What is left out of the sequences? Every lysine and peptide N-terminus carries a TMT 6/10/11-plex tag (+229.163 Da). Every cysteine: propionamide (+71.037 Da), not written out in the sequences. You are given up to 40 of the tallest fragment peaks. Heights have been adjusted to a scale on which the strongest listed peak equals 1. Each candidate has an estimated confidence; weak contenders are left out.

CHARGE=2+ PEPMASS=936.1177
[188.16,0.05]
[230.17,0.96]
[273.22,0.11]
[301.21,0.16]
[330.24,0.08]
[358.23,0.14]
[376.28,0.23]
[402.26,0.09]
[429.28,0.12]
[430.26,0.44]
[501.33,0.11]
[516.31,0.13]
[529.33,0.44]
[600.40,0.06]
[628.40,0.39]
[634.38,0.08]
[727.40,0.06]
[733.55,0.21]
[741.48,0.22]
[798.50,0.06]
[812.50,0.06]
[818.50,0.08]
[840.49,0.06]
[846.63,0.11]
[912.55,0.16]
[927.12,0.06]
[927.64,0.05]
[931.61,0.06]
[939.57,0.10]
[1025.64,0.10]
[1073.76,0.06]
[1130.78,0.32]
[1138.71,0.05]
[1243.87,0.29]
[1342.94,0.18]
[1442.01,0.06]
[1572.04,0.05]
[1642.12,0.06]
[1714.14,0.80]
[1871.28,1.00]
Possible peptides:
1. AEVVLGNIIKK	almost certain
Elemental formula: C78[13C]12H158N17[15N]3O21 | Bonds covered: 10 of 10 | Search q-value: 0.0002 | Protein: Voltage-gated potassium channel subunit beta-2 (Kcnab2, P62482) | Position in protein: 95-105 | Taxon: Mus musculus
Peak labels:
[188.16,0.05] "none"
[230.17,0.96] "tag ion"
[273.22,0.11] "a1"
[301.21,0.16] "b1"
[330.24,0.08] "none"
[358.23,0.14] "none"
[376.28,0.23] "y1"
[402.26,0.09] "a2"
[429.28,0.12] "none"
[430.26,0.44] "b2"
[501.33,0.11] "a3"
[516.31,0.13] "none"
[529.33,0.44] "b3"
[600.40,0.06] "a4"
[628.40,0.39] "b4"
[634.38,0.08] "none"
[727.40,0.06] "none"
[733.55,0.21] "y2"
[741.48,0.22] "b5"
[798.50,0.06] "b6"
[812.50,0.06] "none"
[818.50,0.08] "none"
[840.49,0.06] "none"
[846.63,0.11] "y3"
[912.55,0.16] "b7"
[927.12,0.06] "p-H2O^2+"
[927.64,0.05] "none"
[931.61,0.06] "none"
[939.57,0.10] "none"
[1025.64,0.10] "b8"
[1073.76,0.06] "y5"
[1130.78,0.32] "y6"
[1138.71,0.05] "b9"
[1243.87,0.29] "y7"
[1342.94,0.18] "y8"
[1442.01,0.06] "y9"
[1572.04,0.05] "none"
[1642.12,0.06] "none"
[1714.14,0.80] "none"
[1871.28,1.00] "none"

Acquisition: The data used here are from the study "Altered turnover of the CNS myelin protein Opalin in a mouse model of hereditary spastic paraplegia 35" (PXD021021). The sample was obtained from Mus musculus. The sample: material: brain myelin; mixed conditions: wild type and FA2H knockout at 6, 13 and 17 months. Protease: trypsin. Mass spectrometer used: LTQ Orbitrap Velos. Fragments with a clear isotope pattern were recalculated as singly charged ions.